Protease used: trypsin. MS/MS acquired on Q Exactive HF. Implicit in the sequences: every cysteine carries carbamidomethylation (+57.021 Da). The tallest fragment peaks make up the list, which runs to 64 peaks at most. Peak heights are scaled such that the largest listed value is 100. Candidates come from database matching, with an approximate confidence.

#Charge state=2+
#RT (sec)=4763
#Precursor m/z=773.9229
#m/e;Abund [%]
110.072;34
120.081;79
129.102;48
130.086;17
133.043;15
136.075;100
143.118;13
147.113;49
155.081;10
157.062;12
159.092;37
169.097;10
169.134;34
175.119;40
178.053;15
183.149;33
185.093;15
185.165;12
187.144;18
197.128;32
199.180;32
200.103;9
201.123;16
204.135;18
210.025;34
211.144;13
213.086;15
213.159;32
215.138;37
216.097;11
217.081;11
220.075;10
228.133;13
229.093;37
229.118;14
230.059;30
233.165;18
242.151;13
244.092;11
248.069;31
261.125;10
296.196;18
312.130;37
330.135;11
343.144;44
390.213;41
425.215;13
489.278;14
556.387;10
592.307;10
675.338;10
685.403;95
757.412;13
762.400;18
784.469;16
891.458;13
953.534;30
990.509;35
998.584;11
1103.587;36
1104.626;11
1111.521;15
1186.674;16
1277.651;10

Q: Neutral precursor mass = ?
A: Using (m/z − 1.00728) × 2, the mass is 1545.831 Da.

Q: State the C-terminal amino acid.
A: Lysine, K.

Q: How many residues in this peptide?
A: 14 residues.

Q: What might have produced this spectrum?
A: CSISTTLVPVVWGK
Posterior probability: 99%

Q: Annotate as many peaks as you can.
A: y(1)-H2O at 129.102; y(1)-NH3 at 130.086; a(1) at 133.043; y(1) at 147.113; W immonium at 159.092; y(2) at 204.135; a(2) at 220.075; b(2)-H2O at 230.059; b(2) at 248.069; internal-VPV at 296.196; b(3)-H2O at 343.144; y(3) at 390.213; y(4) at 489.278; y(6) at 685.403; y(7) at 784.469; y(11) at 1186.674

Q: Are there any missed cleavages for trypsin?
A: None present.